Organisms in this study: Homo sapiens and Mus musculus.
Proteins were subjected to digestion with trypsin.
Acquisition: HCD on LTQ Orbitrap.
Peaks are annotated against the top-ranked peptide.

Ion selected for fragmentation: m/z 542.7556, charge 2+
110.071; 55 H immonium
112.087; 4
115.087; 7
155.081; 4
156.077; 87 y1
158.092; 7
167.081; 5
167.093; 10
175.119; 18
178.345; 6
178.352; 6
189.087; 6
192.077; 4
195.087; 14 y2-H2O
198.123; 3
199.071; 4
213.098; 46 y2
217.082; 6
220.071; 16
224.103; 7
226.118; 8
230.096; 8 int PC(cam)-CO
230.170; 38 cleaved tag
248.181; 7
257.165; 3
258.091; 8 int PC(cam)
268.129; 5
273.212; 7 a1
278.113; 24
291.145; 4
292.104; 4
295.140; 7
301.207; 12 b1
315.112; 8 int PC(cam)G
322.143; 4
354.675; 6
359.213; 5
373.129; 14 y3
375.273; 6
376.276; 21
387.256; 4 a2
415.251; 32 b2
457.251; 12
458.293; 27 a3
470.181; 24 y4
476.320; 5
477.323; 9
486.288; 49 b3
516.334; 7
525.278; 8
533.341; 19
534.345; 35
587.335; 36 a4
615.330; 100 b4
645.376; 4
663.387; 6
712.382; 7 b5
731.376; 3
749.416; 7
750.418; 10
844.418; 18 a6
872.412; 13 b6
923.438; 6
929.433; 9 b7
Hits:
#1 (tmt)-ANAEPC(cam)GH (confidence 99%)
Mods: a TMT 6/10/11-plex tag on the N-terminus and carbamidomethylation on C6
Calculated monoisotopic mass: 1083.4970 Da
Mass error: -0.4 ppm
Backbone bonds with an ion: 7 of 7
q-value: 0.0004
Measured neutral mass: 1083.497 Da
Peptide ends: one end was not made by the enzyme
Residues whose order the peaks leave open: none